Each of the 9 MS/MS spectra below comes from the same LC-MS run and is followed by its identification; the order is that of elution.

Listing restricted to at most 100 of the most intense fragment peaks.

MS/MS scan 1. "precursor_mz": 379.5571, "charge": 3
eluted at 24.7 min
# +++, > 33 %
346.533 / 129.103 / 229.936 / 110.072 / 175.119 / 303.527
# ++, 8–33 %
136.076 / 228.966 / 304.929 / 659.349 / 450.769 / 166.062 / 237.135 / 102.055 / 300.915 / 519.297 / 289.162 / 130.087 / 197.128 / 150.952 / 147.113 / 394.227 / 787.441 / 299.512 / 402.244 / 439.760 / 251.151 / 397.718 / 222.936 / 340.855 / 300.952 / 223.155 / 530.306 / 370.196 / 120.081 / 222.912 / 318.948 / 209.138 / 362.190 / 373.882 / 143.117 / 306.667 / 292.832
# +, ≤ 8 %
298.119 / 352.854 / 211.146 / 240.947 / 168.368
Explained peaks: y1 +R (175.119) | y2 +N (289.162) | y3 +I (402.244) | y4 +Q (530.306) | y5 +E (659.349) | y6 +K (787.441) | y6++ (394.227) | y7++ +L (450.769) | y8++ +H (519.297) | y8+++ (346.533) | b2 +VH (237.135) | a2 (209.138) | precursor-NH3+++ (373.882) | imm E (102.055) | imm H (110.072)
Proposed peptide: VHLKEQINR 99%
Chemical formula: C49H85N17O14
Calculated mass: 1135.6462 Da
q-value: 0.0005
Neutral mass: 1135.649 Da

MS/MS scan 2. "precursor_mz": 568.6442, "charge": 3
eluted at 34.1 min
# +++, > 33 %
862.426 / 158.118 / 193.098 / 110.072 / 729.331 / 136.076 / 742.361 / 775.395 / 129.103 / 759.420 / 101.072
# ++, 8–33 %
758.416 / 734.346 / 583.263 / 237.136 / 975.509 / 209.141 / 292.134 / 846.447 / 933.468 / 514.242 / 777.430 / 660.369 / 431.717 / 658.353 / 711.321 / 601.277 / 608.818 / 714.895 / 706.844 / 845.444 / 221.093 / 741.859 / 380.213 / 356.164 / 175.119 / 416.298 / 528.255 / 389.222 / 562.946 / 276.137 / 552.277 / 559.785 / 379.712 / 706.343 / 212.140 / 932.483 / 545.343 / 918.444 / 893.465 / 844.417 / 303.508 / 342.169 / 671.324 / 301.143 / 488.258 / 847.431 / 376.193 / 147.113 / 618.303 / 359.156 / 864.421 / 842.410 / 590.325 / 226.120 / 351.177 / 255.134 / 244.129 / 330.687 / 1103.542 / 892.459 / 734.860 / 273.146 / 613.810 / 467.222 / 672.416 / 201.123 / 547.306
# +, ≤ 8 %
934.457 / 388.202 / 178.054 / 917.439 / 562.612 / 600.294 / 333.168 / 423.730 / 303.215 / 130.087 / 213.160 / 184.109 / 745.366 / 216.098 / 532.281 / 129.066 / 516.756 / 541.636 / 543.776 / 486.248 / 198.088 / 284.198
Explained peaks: y1 +R (175.119) | y3 +SN (376.193) | y6 +DKD (734.346) | y8++ +AQ (467.222) | y9++ +V (516.756) | y10 +A (1103.542) | y10++ (552.277) | y11++ +I (608.818) | y12++ +V (658.353) | y13++ +L (714.895) | b2 +M[Oxidation]K (276.137) | b3 +L (389.222) | b6 +VIA (672.416) | b2-CH4SO (212.140) | precursor-CH4SO+++ (547.306) | imm Q (101.072)
Proposed peptide: M[Oxidation]KLVIAVAQDKDSNR 90%
Chemical formula: C71H126N22O24S
Calculated mass: 1702.9036 Da
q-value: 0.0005
Neutral mass: 1702.911 Da
Another precursor seems to contribute: HVNYSQLSDDEIRK (3+, m/z 568.62): y1 (147.113) | b2 (237.136) | y2 (303.215) | b3 (351.177) | y3 (416.298) | b4 (514.242) | y4 (545.343) | b5 (601.277) | y5 (660.369) | b6 (729.331) | y6 (775.395) | y7 (862.426) | y8 (975.509)

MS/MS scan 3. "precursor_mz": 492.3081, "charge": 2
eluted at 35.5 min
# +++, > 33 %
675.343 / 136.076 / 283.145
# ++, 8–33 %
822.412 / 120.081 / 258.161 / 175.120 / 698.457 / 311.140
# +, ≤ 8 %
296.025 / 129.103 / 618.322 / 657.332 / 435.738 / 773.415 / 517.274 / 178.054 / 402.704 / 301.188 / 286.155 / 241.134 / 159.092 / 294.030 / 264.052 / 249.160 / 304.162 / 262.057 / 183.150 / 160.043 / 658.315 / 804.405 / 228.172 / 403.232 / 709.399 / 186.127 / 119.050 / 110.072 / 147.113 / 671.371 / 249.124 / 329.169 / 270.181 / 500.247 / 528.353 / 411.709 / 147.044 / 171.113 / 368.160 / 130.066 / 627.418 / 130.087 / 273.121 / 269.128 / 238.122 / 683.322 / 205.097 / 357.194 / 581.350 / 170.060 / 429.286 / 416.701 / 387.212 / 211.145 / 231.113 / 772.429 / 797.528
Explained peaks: y1 +K (147.113) | y3 +PG (301.188) | y4 +K (429.286) | y5 +V (528.353) | y6 +V (627.418) | y7 +A (698.457) | y8 +V (797.528) | b2 +WV (286.155) | b3 +A (357.194) | y1-H2O (129.103) | y1-NH3 (130.087) | a2 (258.161) | imm W (159.092)
Proposed peptide: WVAVVKPGK 90%
Chemical formula: C48H78N12O10
Calculated mass: 982.5964 Da
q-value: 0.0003
Neutral mass: 982.602 Da

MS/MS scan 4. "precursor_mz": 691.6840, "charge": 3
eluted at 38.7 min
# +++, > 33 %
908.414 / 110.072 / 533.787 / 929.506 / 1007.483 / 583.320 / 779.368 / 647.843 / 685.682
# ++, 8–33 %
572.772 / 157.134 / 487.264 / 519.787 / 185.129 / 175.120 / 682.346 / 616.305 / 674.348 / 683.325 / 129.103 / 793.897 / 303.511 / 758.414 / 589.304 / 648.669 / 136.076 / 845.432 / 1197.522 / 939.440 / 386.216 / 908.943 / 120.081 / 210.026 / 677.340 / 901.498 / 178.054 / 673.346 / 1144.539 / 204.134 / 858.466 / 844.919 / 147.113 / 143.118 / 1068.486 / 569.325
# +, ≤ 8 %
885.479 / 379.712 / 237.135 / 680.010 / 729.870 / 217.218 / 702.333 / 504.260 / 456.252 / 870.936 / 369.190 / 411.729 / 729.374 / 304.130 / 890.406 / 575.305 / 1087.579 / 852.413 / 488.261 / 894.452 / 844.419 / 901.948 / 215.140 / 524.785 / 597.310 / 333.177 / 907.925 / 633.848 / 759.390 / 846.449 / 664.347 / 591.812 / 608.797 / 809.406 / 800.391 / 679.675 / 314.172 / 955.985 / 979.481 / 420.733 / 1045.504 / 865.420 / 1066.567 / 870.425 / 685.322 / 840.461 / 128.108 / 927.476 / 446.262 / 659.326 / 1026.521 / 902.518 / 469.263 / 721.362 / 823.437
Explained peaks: y1 +R (175.120) | y3 +PN (386.216) | y4 +T (487.264) | y5 +E (616.305) | y6 +Y (779.368) | y7 +E (908.414) | y8 +V (1007.483) | y9 +H (1144.539) | y9++ (572.772) | y12++ +STA (702.333) | y14++ +TI (809.406) | y16++ +GI (894.452) | y17+++ +R (648.669) | b4 (456.252) | b8 (858.466) | b9 +A (929.506) | b10 +H (1066.567) | b10++ (533.787) | b11++ +V (583.320) | b12++ +E (647.843) | b13++ +Y (729.374) | b14++ +E (793.897) | b15++ +T (844.419) | y3-NH3 (369.190) | y7-H2O (890.406) | y14-H2O++ (800.391) | b8-H2O (840.461) | b8-H2O++ (420.733) | b10-H2O++ (524.785) | precursor-H2O+++ (685.682) | internal IT (215.140) | internal HV (237.135) | imm H (110.072) | imm Y (136.076) | b13++ 13C (729.870) | b15++ 13C (844.919)
Proposed peptide: ERGITISTAHVEYETPNR 99%
Chemical formula: C88H141N27O31
Calculated mass: 2072.0287 Da
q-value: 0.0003
Neutral mass: 2072.030 Da
Another precursor seems to contribute: ALEESNYELEGK (2+, m/z 691.33): y1 (147.113) | b2 (185.129) | y2 (204.134) | b3 (314.172) | y3 (333.177) | y4 (446.262) | y5 (575.305) | y7 (852.413) | y8 (939.440) | y9 (1068.486) | y10 (1197.522)

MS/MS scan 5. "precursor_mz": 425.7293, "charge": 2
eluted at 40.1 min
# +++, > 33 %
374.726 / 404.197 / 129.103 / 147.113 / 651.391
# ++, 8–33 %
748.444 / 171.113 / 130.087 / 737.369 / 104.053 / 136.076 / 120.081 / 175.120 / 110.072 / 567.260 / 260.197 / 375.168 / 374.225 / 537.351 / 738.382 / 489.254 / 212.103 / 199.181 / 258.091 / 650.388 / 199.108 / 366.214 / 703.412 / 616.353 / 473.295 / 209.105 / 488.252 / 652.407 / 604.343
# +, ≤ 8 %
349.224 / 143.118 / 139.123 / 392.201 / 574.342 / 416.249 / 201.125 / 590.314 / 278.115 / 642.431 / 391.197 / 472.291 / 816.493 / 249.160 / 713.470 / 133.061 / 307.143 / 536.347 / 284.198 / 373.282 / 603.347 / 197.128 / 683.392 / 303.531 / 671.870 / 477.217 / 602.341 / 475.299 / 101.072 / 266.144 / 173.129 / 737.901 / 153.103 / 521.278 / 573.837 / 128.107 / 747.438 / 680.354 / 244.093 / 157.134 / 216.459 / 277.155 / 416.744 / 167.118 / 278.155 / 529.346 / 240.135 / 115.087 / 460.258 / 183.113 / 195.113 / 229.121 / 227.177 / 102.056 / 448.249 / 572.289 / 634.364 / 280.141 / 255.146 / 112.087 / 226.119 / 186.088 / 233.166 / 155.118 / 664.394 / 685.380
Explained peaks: y1 +K (147.113) | y2 +C[Carbamidomethyl] (307.143) | y3 +P (404.197) | y4 +Y (567.260) | y5 +L (680.354) | y6 +G (737.369) | b2 +LG (171.113) | b3 +L (284.198) | y1-H2O (129.103) | y1-NH3 (130.087) | b2-H2O (153.103) | a2 (143.118) | imm Y (136.076)
Proposed peptide: LGLYPC[Carbamidomethyl]K 99%
Chemical formula: C39H63N9O10S
Calculated mass: 849.4419 Da
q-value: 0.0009
Neutral mass: 849.444 Da
Another precursor seems to contribute: ILDQSAEKIVETAKR (4+, m/z 426.00): y1 (175.120) | b2 (227.177) | y4 (475.299) | y5 (604.343) | y6 (703.412) | y7 (816.493)

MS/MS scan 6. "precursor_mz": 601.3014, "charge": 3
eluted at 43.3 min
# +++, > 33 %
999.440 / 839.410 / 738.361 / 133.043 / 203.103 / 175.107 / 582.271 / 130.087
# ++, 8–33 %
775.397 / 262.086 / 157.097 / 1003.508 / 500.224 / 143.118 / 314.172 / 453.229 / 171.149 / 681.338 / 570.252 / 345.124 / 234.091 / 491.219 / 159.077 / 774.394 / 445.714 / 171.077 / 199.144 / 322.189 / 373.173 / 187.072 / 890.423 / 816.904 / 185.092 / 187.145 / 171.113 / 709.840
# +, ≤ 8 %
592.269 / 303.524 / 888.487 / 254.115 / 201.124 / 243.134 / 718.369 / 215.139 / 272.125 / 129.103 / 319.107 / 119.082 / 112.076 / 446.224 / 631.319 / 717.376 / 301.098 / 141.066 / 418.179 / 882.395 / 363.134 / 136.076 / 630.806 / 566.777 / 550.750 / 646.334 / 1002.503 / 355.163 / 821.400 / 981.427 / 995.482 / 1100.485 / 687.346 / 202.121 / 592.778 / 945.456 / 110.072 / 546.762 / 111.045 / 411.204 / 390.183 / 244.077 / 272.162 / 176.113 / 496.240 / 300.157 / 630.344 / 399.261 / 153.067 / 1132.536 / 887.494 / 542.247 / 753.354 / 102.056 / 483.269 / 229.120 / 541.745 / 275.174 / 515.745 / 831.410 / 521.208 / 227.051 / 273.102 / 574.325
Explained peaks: y3 +AGK (275.174) | y5 +AH (483.269) | y6 +Y (646.334) | y7 +A (717.376) | y8 +N (831.410) | y9 +N (945.456) | y12++ +TDV (630.806) | y13++ +I (687.346) | b2 +GE (187.072) | b3 +L (300.157) | y1-H2O (129.103) | y1-NH3 (130.087) | b8-H2O (839.410) | a2 (159.077) | a3 (272.162) | imm E (102.056) | imm H (110.072) | imm Y (136.076)
Proposed peptide: GELEITDVNNAYAHAGK 90%
Chemical formula: C77H120N22O28
Calculated mass: 1800.8642 Da
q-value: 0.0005
Neutral mass: 1800.882 Da

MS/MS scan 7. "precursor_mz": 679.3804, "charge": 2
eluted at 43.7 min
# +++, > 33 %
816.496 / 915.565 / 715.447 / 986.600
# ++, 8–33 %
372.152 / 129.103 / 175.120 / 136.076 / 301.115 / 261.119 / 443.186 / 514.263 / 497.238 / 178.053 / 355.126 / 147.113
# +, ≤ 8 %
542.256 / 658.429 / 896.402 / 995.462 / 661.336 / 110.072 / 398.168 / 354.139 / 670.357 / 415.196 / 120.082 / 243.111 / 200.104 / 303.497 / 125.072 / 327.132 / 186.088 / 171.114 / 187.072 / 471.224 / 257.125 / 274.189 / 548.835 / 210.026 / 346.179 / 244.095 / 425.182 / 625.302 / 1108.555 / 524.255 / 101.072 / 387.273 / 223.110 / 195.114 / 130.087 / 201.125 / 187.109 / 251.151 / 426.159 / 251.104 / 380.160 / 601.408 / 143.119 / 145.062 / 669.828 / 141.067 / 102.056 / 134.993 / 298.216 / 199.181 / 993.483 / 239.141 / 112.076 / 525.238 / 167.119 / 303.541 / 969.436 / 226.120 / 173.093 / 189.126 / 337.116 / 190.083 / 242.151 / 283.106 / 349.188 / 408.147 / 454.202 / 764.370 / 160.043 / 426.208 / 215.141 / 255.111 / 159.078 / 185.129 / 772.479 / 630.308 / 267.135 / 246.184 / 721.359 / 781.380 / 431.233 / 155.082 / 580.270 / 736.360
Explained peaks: y1 +R (175.120) | y2 +V (274.189) | y3 +L (387.273) | y5 +TI (601.408) | y6 +G (658.429) | y7 +G (715.447) | y8 +T (816.496) | y9 +V (915.565) | y10 +A (986.600) | b2 +AD (187.072) | b3 +G (244.095) | b4 +Q (372.152) | b5 +A (443.186) | b6 +V (542.256) | y11-H2O++ (548.835) | b4-H2O (354.139) | b4-NH3 (355.126) | b5-H2O (425.182) | b5-NH3 (426.159) | b6-H2O (524.255) | b6-NH3 (525.238) | b7-H2O (625.302) | a2 (159.078) | a5 (415.196) | a6 (514.263) | internal AV-CO (143.119) | internal AV (171.114) | internal GQ (186.088) | internal QA (200.104) | internal VT (201.125) | internal TI (215.141) | internal GQA (257.125) | internal DGQ (301.115) | imm Q (101.072)
Proposed peptide: ADGQAVTGGTILVR 99%
Chemical formula: C57H100N18O20
Calculated mass: 1356.7361 Da
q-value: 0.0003
Neutral mass: 1356.746 Da

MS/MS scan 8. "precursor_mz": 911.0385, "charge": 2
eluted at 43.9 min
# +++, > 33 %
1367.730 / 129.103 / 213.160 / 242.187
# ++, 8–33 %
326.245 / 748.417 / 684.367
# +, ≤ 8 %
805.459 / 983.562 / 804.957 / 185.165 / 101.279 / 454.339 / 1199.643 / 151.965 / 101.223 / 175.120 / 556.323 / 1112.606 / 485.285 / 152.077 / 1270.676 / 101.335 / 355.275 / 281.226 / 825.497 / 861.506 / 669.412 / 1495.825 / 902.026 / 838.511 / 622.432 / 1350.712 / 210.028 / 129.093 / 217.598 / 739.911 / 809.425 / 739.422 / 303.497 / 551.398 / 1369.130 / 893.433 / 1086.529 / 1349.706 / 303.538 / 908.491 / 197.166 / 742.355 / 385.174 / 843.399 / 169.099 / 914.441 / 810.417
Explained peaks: y1 +R (175.120) | y5 (485.285) | y6 +A (556.323) | y7 +I (669.412) | y9 +GV (825.497) | y11 +GT (983.562) | y12 +E (1112.606) | y13 +S (1199.643) | y14 +A (1270.676) | y15 +P (1367.730) | y15++ (684.367) | y16 +K (1495.825) | y16++ (748.417) | y17++ +L (804.957) | y18++ +L (861.506) | b2 +VL (213.160) | b3 +L (326.245) | b4 +K (454.339) | b5 +P (551.398) | b6 +A (622.432) | b8 +SE (838.511) | y15-H2O (1349.706) | y15-NH3 (1350.712) | y16-H2O++ (739.422) | y16-NH3++ (739.911) | a2 (185.165) | precursor-H2O++ (902.026) | internal PA (169.099) | internal LK (242.187) | internal PASE (385.174) | y17++ 13C (805.459)
Proposed peptide: VLLKPASEGTGVIAGGPVR 99%
Chemical formula: C81H141N23O24
Calculated mass: 1820.0520 Da
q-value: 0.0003
Neutral mass: 1820.062 Da

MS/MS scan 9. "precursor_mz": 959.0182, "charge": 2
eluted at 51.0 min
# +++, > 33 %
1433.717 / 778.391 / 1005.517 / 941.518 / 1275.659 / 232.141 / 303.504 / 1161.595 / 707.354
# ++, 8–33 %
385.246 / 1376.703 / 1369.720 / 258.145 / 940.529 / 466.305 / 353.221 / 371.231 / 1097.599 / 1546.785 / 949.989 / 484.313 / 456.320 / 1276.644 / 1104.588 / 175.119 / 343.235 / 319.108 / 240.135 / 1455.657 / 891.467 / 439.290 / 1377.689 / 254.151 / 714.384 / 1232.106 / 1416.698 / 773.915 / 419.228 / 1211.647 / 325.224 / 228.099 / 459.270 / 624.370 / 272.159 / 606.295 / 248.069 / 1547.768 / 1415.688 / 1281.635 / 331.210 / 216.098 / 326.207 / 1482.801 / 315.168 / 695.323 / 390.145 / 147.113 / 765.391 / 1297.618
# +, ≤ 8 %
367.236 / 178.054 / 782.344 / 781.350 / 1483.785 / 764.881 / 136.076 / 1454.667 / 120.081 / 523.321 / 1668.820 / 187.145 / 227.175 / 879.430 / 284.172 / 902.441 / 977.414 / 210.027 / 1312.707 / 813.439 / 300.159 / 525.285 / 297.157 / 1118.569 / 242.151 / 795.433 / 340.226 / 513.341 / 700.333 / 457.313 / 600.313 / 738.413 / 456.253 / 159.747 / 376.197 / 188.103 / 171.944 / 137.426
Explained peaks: y1 +R (175.119) | y2 +G (232.141) | y3 +V (331.210) | y4 +Q (459.270) | y6 +TM[Oxidation] (707.354) | y7 +A (778.391) | y8 +I (891.467) | y9 +N (1005.517) | y10 +V (1104.588) | y11 +G (1161.595) | y12 +N (1275.659) | y13 +T (1376.703) | y14 +G (1433.717) | y15 +L (1546.785) | y15++ (773.915) | b3 +VGT (258.145) | b4 +L (371.231) | b5 +L (484.313) | b9 (813.439) | y9-CH4SO (941.518) | y12-CH4SO (1211.647) | y13-CH4SO (1312.707) | y14-CH4SO (1369.720) | y14-NH3 (1416.698) | y15-CH4SO (1482.801) | y15-NH3++ (765.391) | b3-H2O (240.135) | b4-H2O (353.221) | b5-H2O (466.305) | b6-H2O (523.321) | b7-H2O (624.370) | b8-H2O (738.413) | b9-H2O (795.433) | a4 (343.235) | a5 (456.320) | internal TN-CO (188.103) | internal TN (216.098) | internal LL (227.175) | internal GTL-H2O (254.151) | internal GTL (272.159) | internal GTLL (385.246)
Proposed peptide: VGTLLGTNGVNIATM[Oxidation]QVGR 99%
Chemical formula: C80H141N25O27S
Calculated mass: 1916.0149 Da
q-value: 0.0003
Neutral mass: 1916.022 Da

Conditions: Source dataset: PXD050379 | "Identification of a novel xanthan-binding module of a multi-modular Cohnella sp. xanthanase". Source organism: Cohnella sp. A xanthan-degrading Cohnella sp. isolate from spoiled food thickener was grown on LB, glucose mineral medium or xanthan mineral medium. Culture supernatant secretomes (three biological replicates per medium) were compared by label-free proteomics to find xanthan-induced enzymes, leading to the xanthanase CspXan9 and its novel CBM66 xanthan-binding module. Sample details: strain: 56 VKM B-36720; genome: JAZDQE000000000; material: culture supernatant (secretome); extract: in-gel tryptic digest. The proteins underwent trypsin digestion. Fragmentation: HCD; instrument: Q Exactive HF.